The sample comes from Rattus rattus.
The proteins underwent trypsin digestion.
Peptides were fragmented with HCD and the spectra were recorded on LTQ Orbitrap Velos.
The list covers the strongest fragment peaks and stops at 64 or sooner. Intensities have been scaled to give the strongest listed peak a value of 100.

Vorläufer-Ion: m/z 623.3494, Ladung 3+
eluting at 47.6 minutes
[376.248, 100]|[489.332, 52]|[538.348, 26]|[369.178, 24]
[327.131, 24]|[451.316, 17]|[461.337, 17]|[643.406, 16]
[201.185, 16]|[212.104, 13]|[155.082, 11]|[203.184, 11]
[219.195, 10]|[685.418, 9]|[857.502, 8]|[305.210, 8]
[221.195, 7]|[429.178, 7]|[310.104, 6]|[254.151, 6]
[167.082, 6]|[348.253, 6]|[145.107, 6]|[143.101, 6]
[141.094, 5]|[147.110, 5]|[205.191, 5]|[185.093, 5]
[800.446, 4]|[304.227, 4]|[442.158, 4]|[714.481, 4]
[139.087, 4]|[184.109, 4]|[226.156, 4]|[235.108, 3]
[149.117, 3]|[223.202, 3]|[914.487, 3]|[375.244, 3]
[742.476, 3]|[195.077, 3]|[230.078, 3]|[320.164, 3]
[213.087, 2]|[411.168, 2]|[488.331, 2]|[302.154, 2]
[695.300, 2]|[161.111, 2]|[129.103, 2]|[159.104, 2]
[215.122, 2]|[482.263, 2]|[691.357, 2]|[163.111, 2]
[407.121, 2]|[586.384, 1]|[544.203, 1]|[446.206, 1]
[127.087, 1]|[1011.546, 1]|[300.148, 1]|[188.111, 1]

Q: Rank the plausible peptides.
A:
1. (itraq8)-ALPGVDPNDFSK(itraq8) 99%

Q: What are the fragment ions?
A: y1 at 451.316; y2 at 538.348; y3 at 685.418; y4 at 800.446; y5 at 914.487; y6 at 1011.546; b1 at 376.248; b2 at 489.332; b3 at 586.384; b4 at 643.406; b5 at 742.476; b6 at 857.502; a1 at 348.253; a2 at 461.337; a5 at 714.481; int PG-CO at 127.087; int PG at 155.082; int PN-CO at 184.109; int DP-CO at 185.093; int PN at 212.104; int DP at 213.087; int ND at 230.078; int FS at 235.108; int PGV at 254.151; int DPN at 327.131; int PGVD at 369.178; int DPND at 442.158; tag ion at 305.210